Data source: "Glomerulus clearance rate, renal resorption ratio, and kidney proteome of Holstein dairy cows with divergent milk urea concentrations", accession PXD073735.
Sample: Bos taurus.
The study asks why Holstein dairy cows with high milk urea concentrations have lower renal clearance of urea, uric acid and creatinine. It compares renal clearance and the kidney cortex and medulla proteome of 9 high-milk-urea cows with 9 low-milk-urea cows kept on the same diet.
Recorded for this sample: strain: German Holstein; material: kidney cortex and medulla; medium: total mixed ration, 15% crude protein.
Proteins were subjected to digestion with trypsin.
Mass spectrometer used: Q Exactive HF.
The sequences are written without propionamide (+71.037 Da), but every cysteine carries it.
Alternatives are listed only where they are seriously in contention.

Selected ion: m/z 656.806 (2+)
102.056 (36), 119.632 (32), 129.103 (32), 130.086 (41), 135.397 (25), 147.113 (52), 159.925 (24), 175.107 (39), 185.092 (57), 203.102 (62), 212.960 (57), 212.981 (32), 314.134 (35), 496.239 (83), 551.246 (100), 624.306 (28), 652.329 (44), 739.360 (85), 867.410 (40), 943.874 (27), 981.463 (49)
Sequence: TTENQSGVSFDK, 99%
Molecular formula: C54H85N15O23; Calculated mass: 1311.5943 Da; Bonds covered: 6 of 11; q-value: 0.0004; Source protein: Sodium/potassium-transporting ATPase subunit alpha-1 (ATP1A1, Q08DA1); Species: Bos taurus; Specificity: one end was not made by the enzyme; Stretches of unproven order: N4-Q5, G7-V8, S9-D11
Peaks accounted for: immonium E (102.056), y(1)-H2O (129.103), y(1)-NH3 (130.086), y(1) (147.113), a(2) (175.107), b(2)-H2O (185.092), b(2) (203.102), b(3)-H2O (314.134), y(4) (496.239), y(6) (652.329), y(7) (739.360), y(9) (981.463)